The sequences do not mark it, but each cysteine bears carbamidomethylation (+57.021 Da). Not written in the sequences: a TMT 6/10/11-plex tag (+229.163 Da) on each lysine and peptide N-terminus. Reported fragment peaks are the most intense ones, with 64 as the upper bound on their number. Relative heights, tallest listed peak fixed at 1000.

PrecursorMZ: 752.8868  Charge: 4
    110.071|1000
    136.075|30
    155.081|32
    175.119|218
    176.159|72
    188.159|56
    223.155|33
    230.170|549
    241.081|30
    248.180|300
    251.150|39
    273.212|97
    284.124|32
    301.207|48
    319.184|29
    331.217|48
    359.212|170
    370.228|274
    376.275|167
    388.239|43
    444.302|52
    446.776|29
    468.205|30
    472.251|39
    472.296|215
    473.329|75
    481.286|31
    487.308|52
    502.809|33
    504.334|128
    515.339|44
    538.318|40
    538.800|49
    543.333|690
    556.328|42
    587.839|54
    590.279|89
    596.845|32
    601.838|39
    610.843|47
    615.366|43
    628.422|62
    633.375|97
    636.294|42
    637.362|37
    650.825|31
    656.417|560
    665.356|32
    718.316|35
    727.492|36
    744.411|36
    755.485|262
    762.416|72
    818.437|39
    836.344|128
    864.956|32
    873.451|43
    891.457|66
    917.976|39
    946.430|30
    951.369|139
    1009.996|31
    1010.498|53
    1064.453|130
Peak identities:
y1 +K 376.275
y2 +Q 504.334
y3 +E 633.375
y4 +E 762.416
y5 +E 891.457
y11^2+ 917.976
b1 +E 359.212
b2 +I 472.296
b3 +A 543.333
b4 +I 656.417
b5 +V 755.485
b6^2+ +H 446.776
y2-NH3 487.308
y3-H2O 615.366
y4-H2O 744.411
y5-H2O 873.451
y13-H3PO4^2+ 1009.996
b7-H3PO4^2+ 481.286
b8-H3PO4^2+ 538.800
a1 331.217
a2 444.302
a3 515.339
a4 628.422
a5 727.492
imm H 110.071
cleaved tag 230.170
y13-H3PO4^2+ iso1 1010.498
Call: EIAIVHS[Phospho]DAEKEQEEEEQK
Match probability: 0.90
PTMs: phosphorylation on S7; Calculated mass: 3007.4996 Da; Organism: Homo sapiens

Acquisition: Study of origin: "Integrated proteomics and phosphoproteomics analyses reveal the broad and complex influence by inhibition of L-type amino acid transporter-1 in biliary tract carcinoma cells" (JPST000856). Sample species: Homo sapiens. Sample details: strain: KKU-213; material: biliary tract cancer cells; extract: IMAC phosphopeptide enrichment. enzyme=trypsin. Spectra were acquired on Q Exactive.